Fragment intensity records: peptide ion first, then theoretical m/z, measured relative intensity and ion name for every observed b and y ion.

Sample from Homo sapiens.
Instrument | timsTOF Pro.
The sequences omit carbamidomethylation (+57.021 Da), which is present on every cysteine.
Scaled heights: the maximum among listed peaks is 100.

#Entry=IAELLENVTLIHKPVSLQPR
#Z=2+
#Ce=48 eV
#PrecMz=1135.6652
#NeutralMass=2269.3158
314.171	91.0 b3
783.425	100.0 b7
796.468	66.3 y7
882.493	71.9 b8
924.562	83.2 y8
983.541	79.8 b9
1061.621	86.5 y9
1174.705	62.9 y10
$$$$

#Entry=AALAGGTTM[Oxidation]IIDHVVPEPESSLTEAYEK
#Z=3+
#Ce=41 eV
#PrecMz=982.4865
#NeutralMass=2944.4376
384.224	45.6 b5
510.256	45.6 y4
542.293	32.5 b7
627.298	70.4 y11++
684.353	40.8 b14++
733.887	44.2 b15++
740.346	45.1 y6
789.880	43.7 y14++
1202.583	32.0 y21++
1253.590	32.5 y11
1254.120	46.1 b25++
1310.128	100.0 y24++
1479.685	29.1 y13
$$$$

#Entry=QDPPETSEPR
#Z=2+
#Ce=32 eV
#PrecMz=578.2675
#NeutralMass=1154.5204
272.172	54.6 y2
488.246	52.5 y4
589.294	30.5 y5
718.337	100.0 y6
815.389	45.3 y7
912.442	50.0 y8
1027.469	27.1 y9
$$$$

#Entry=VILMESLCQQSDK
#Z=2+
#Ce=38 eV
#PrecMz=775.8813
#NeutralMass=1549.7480
326.244	50.4 b3
477.230	72.9 y4
586.327	60.4 b5
673.359	91.0 b6
765.320	73.9 y6
786.443	57.7 b7
878.404	71.2 y7
965.436	38.7 y8
1094.478	100.0 y9
$$$$

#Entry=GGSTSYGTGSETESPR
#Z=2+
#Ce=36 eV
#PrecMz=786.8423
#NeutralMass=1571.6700
272.172	29.9 y2
303.130	5.1 b4
359.204	17.4 y3
390.162	6.4 b5
488.246	23.3 y4
553.225	5.7 b6
589.294	41.5 y5
610.247	10.8 b7
711.294	14.6 b8
718.337	11.1 y6
768.316	13.2 b9
805.369	8.5 y7
855.348	5.4 b10
862.390	45.0 y8
963.438	41.6 y9
984.391	12.5 b11
1020.459	100.0 y10
1085.438	3.5 b12
1183.523	29.6 y11
1214.481	9.4 b13
1270.555	17.6 y12
1301.513	4.4 b14
1371.602	5.6 y13
$$$$

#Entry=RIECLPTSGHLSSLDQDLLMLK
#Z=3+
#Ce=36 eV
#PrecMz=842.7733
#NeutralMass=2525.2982
391.237	100.0 y3
399.235	66.0 b3
632.827	83.3 b11++
672.350	52.1 b5
676.343	59.0 b12++
732.432	70.1 y6
756.908	54.9 y13++
828.935	95.8 y15++
833.914	68.8 b15++
860.491	45.8 y7
870.450	50.0 b7
957.482	52.8 b8
975.518	79.2 y8
1011.999	38.2 b18++
1014.504	32.6 b9
1068.541	65.3 b19++
1088.602	30.6 y9
1134.062	66.0 b20++
1151.563	7.6 b10
1262.666	27.1 y11
1375.750	50.7 y12
$$$$

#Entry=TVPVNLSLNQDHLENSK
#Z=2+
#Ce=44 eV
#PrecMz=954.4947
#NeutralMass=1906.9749
234.145	53.8 y2
298.176	91.2 b3
348.188	30.6 y3
477.230	32.6 y4
624.372	43.5 b6
727.373	100.0 y6
842.400	55.8 y7
1084.502	51.0 y9
1197.586	53.8 y10
1284.618	27.2 y11
1318.675	40.8 b12
$$$$

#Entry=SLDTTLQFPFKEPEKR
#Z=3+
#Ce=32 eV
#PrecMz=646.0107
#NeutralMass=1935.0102
303.214	33.0 y2
316.150	55.7 b3
417.198	31.6 b4
518.246	31.1 b5
529.309	32.5 y4
589.322	39.2 y9++
631.330	26.4 b6
653.351	40.1 y10++
658.352	46.2 y5
709.893	66.0 y11++
760.417	38.2 y12++
786.447	41.0 y6
810.941	53.8 y13++
868.454	100.0 y14++
933.515	10.9 y7
1003.509	48.1 b9
1030.568	90.1 y8
1177.636	41.5 y9
1305.695	28.8 y10
1418.779	28.8 y11
$$$$

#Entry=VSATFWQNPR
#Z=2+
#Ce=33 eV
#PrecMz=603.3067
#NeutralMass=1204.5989
258.145	59.5 b3
272.172	64.3 y2
359.193	6.0 b4
386.215	70.2 y3
514.273	81.5 y4
700.353	88.7 y5
820.399	47.6 b7
847.421	50.0 y6
948.469	66.7 y7
1019.506	100.0 y8
1106.538	63.7 y9
$$$$

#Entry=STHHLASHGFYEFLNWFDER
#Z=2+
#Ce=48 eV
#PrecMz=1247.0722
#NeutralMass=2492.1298
326.146	46.7 b3
463.205	100.0 b4
647.326	99.2 b6
1075.507	43.3 b10
1126.532	40.8 y8
1238.570	64.2 b11
1367.613	30.8 b12
$$$$

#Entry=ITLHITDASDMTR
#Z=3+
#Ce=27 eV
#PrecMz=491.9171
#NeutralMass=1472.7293
276.167	47.7 y2
407.207	47.1 y3
465.282	100.0 b4
505.235	41.4 y9++
522.234	59.2 y4
573.764	28.1 y10++
578.366	72.4 b5
609.266	94.8 y5
630.306	63.2 y11++
680.303	46.6 y6
680.830	94.2 y12++
794.441	58.6 b7
795.330	32.2 y7
865.478	70.1 b8
896.378	82.8 y8
1009.462	45.4 y9
1067.537	44.8 b10
1146.521	45.4 y10
$$$$

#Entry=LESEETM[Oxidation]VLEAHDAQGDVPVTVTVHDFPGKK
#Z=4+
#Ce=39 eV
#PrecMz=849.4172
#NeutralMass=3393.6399
243.134	6.8 b2
429.282	68.5 y4
459.209	87.7 b4
614.838	68.5 y11++
689.299	19.2 b6
691.377	100.0 y6
693.316	6.8 b12++
712.898	65.1 y13++
828.436	6.8 y7
836.334	60.9 b7
848.457	66.5 y16++
850.378	91.8 b15++
927.505	33.6 y8
935.403	48.6 b8
985.936	76.0 b18++
1028.552	14.4 y9
1127.621	58.2 y10
1174.088	42.5 y22++
$$$$